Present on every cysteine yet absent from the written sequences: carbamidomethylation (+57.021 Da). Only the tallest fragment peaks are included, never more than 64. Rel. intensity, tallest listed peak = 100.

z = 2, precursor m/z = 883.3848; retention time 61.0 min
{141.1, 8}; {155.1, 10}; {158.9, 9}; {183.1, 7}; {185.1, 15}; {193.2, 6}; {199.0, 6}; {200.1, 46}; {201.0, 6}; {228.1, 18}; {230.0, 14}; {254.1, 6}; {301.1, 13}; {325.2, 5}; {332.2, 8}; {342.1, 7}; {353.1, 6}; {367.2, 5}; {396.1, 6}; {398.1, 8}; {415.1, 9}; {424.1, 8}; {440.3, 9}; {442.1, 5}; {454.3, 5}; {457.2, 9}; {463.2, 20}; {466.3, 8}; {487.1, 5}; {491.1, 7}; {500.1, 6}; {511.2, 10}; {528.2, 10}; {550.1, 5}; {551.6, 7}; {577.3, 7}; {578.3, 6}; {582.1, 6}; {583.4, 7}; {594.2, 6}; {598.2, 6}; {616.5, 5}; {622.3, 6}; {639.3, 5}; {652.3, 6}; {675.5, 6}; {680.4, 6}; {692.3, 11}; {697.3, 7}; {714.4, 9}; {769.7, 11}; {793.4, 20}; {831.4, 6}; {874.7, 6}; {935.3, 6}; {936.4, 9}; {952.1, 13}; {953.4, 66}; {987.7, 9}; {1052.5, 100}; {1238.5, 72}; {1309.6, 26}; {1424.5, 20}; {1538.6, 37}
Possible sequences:
1) NINDAWVCTNDMFR[+10.0083] (prob. 99%)
Chemical formula: C68[13C]6H110N18[15N]4O24S2
Intensity explained: 68%
Backbone bonds with an ion: 12 of 13
From protein: Nuclear transport factor 2 (NUTF2, P61970)
Location: 107-120
Taxon: Homo sapiens
Labelled peaks: 158.9 is Imm-W; 185.1 is y1; 200.1 is a2; 228.1 is b2; 325.2 is b3-NH3; 332.2 is y2; 342.1 is b3; 440.3 is b4-NH3; 457.2 is b4; 463.2 is y3; 511.2 is b5-NH3; 528.2 is b5; 578.3 is y4; 692.3 is y5; 697.3 is b6-NH3; 714.4 is b6; 769.7 is y12²⁺; 793.4 is y6; 935.3 is y7-H2O; 936.4 is y7-NH3; 953.4 is y7; 1052.5 is y8; 1238.5 is y9; 1309.6 is y10; 1424.5 is y11; 1538.6 is y12

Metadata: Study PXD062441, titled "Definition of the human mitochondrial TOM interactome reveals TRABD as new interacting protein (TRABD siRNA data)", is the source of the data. Biological source: Homo sapiens. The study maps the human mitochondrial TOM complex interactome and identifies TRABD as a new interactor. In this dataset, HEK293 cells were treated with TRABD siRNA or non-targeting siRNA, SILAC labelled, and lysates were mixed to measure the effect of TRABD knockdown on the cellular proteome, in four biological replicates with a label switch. Sample details: strain: HEK293 Flp-In T-REx; material: whole cell lysate; medium: SILAC DMEM high glucose with 10% dialyzed FBS; time: 72 h after siRNA transfection; silac mix: TRABD siRNA versus non-targeting siRNA. Peptides were produced with trypsin as the protease. Spectra were recorded on Orbitrap Ascend using HCD fragmentation. Low-resolution MS/MS; allow 0.5 m/z on fragment masses.